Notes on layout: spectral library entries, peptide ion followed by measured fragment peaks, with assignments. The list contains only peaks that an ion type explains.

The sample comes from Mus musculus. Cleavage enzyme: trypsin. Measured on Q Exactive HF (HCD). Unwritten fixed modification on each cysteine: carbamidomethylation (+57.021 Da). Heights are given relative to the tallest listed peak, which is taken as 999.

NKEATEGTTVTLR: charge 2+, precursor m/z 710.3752
175.119 → 149 <y1>
226.119 → 445 <b2-17>
243.145 → 400 <b2>
354.176 → 186 <b3-18>
372.187 → 410 <b3>
389.250 → 110 <y3>
443.225 → 178 <b4>
544.274 → 89 <b5>
653.350 → 126 <y12^2+>
701.373 → 121 <prec-18^2+>
701.866 → 217 <prec-17^2+>
747.437 → 449 <y7>
876.481 → 310 <y8>
977.526 → 560 <y9>
1048.565 → 964 <y10>
1159.599 → 115 <y11-18>
1177.606 → 999 <y11>
Probability correct: 0.99

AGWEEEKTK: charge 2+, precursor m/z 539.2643
84.045 → 39 <imm(E-18)>
84.081 → 123 <imm(K-17)>
101.072 → 55 <a2>
102.055 → 115 <imm(E)>
129.066 → 99 <b2>
129.102 → 322 <y1-18>
130.087 → 80 <y1-17>
147.113 → 145 <y1>
159.092 → 999 <imm(W)>
216.114 → 109 <internal GW-28>
244.108 → 237 <internal GW>
248.161 → 147 <y2>
315.145 → 107 <b3>
316.131 → 67 <internal WE>
376.254 → 99 <y3>
444.186 → 42 <b4>
466.722 → 220 <y7-17^2+>
475.236 → 185 <y7^2+>
487.287 → 50 <y4-18>
494.742 → 49 <y8-18^2+>
503.745 → 360 <y8^2+>
505.300 → 123 <y4>
530.257 → 68 <prec-18^2+>
616.329 → 48 <y5-18>
634.339 → 278 <y5>
745.372 → 176 <y6-18>
763.383 → 556 <y6>
949.460 → 73 <y7>
1006.491 → 44 <y8>
Probability correct: 0.99

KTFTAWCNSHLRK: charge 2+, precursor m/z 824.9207
129.102 → 918 <y1-18>
710.348 → 253 <y11^2+>
735.387 → 293 <b6>
751.867 → 403 <b12^2+>
754.436 → 299 <y6>
760.870 → 776 <y12^2+>
816.407 → 767 <prec-17^2+>
914.466 → 638 <y7>
1100.537 → 999 <y8>
1171.581 → 808 <y9>
1272.633 → 507 <y10>
1419.697 → 396 <y11>
Probability correct: 0.99